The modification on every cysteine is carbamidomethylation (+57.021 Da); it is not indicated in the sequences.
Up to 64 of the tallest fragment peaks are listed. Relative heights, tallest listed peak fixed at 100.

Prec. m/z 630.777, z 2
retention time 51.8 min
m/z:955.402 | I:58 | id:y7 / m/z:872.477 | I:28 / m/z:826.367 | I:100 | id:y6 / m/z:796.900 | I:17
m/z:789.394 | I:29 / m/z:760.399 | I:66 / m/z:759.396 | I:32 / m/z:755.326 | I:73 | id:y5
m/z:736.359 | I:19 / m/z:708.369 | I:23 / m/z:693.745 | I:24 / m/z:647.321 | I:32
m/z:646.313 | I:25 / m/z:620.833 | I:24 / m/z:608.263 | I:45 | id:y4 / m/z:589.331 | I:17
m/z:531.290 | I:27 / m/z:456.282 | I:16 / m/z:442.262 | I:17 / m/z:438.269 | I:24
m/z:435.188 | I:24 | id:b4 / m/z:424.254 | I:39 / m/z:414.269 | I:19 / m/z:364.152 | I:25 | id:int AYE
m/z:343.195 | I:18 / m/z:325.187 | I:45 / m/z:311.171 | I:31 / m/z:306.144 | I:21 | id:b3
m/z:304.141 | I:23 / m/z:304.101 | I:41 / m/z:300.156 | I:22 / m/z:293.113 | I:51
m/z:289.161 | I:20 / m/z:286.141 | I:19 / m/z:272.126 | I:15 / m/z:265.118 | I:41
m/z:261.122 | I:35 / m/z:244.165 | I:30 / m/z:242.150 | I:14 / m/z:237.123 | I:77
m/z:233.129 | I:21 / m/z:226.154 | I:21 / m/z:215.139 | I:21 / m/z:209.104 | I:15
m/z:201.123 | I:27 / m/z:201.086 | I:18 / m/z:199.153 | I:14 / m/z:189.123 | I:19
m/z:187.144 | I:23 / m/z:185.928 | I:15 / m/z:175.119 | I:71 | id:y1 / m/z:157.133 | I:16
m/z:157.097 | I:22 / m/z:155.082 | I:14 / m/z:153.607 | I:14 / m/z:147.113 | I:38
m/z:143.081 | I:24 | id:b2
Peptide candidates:
1. AAYEAFCSWR - near certain, 99%
Monoisotopic mass: 1259.5393 Da
Intensity explained: 26%
Protein match: Succinate-semialdehyde dehydrogenase (ALDH5A1, A0AAA9TXM1)
Protein positions: 95-104
Protein's organism: Bos taurus

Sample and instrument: The sample material stems from Bos taurus. Experimental condition: material: anterior pituitary; time: 21 weeks of age. The proteins underwent trypsin digestion. MS/MS on Q Exactive HF, fragmentation by HCD.